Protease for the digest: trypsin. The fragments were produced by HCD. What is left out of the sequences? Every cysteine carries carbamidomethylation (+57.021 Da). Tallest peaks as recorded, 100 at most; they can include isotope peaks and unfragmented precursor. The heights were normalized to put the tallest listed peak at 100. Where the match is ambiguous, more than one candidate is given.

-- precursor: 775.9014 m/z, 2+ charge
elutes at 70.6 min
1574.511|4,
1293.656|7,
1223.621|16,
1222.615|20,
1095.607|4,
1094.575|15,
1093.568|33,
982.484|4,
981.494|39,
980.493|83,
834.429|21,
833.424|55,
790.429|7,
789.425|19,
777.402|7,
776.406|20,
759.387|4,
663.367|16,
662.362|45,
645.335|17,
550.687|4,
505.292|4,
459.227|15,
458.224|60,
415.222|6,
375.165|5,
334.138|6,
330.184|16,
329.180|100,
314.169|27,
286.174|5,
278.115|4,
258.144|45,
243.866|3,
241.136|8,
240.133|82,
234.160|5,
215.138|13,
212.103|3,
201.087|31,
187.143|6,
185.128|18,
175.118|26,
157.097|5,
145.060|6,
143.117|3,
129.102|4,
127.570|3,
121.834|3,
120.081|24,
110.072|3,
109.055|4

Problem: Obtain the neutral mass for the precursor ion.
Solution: 1549.788 Da, found by subtracting 1.00728 from the m/z and multiplying the difference by 2.

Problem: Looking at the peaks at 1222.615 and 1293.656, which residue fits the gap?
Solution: Here the gap is 71.041, a match for alanine (A) with its residue mass of 71.037.

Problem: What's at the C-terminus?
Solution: Arginine, R.

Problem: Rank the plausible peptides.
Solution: [+43.0058]-TIAEIFGNPNYLR
Assignment confidence: secure
Alternative assignments: none close

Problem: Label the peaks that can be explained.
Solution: y(1) 175.118; y(5) 662.362; y(7) 833.424; y(8) 980.493; y(9) 1093.568; y(10) 1222.615; y(11) 1293.656; b(1) 145.060; b(2) 258.144; b(3) 329.180; b(4) 458.224; y(5)-NH3 645.335; b(2)-H2O 240.133; internal-IA 185.128; internal-AE 201.087; internal-NP 212.103; internal-NY 278.115; internal-IAE 314.169; internal-PNY 375.165; immonium F 120.081; b(2)-H2O isotope 241.136; b(3) isotope 330.184; b(4) isotope 459.227; y(5) isotope 663.367; y(7) isotope 834.429; y(8) isotope 981.494; y(9) isotope 1094.575; y(10) isotope 1223.621